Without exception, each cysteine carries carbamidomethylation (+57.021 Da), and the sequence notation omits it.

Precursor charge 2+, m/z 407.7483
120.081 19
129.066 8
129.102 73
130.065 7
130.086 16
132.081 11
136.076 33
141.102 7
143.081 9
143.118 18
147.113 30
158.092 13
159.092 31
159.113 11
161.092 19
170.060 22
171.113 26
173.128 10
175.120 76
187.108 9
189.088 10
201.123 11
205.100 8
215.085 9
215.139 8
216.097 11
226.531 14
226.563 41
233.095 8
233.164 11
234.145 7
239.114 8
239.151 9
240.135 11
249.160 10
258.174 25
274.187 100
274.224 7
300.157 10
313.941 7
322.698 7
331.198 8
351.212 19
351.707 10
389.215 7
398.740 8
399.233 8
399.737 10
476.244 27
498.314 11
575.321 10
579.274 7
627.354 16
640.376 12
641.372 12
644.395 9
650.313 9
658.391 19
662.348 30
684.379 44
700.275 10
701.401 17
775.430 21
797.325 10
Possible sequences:
1. LGEALRR (0.80)
2. something unlisted (0.20)
Assignments:
175.120	y1
258.174	y4 2+
644.395	y5
322.698	y5 2+
701.401	y6
351.212	y6 2+
171.113	b2
300.157	b3
640.376	b6
158.092	y1-NH3
498.314	y4-NH3
627.354	y5-NH3
684.379	y6-NH3
143.118	a2
398.740	p-H2O 2+
399.233	p-NH3 2+

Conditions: The sample was sourced from Fervidobacterium changbaicum. Digestion: trypsin. Spectra were acquired on Orbitrap Exploris 480.